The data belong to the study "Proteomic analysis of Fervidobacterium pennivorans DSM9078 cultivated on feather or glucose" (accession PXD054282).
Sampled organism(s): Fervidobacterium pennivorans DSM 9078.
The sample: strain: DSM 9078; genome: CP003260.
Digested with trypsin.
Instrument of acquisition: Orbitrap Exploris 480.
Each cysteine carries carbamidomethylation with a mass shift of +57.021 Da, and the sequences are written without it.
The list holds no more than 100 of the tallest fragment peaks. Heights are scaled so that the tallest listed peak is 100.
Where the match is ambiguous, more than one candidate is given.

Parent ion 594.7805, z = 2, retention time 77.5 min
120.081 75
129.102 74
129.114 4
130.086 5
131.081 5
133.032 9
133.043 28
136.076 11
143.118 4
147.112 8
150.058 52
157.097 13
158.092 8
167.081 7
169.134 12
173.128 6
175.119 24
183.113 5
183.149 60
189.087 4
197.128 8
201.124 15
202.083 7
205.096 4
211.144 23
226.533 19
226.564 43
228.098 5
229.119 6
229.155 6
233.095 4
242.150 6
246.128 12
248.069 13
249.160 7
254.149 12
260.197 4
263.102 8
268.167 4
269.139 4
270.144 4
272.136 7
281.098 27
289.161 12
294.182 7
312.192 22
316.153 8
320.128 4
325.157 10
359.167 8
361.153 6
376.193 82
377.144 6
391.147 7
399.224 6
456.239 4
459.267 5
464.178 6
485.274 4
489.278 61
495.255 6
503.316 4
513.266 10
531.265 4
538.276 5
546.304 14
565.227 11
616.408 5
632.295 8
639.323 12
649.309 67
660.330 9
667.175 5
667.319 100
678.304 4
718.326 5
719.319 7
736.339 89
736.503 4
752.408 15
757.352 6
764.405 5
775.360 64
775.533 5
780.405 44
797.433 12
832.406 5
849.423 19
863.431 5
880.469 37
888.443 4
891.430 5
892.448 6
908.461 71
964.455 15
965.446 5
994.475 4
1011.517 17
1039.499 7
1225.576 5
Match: RFFSEIQMM
ID confidence: 98%
Could also be: none close
Mods: none
Calculated monoisotopic mass: 1187.5467 Da
Backbone bonds with an ion: 5 of 8
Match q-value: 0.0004
Measured neutral mass: 1187.546 Da
Specificity: one end was not made by the enzyme
Residues the ladder does not order: R1-S4
Peak annotations: {"120.081": "imm(F)", "129.114": "a1", "150.058": "y1", "281.098": "y2", "325.157": "b5-H2O++", "391.147": "y3-H2O", "538.276": "b4", "639.323": "a5", "649.309": "b5-H2O", "667.319": "b5", "752.408": "a6", "780.405": "b6", "880.469": "a7", "891.430": "b7-NH3", "908.461": "b7", "1039.499": "b8"}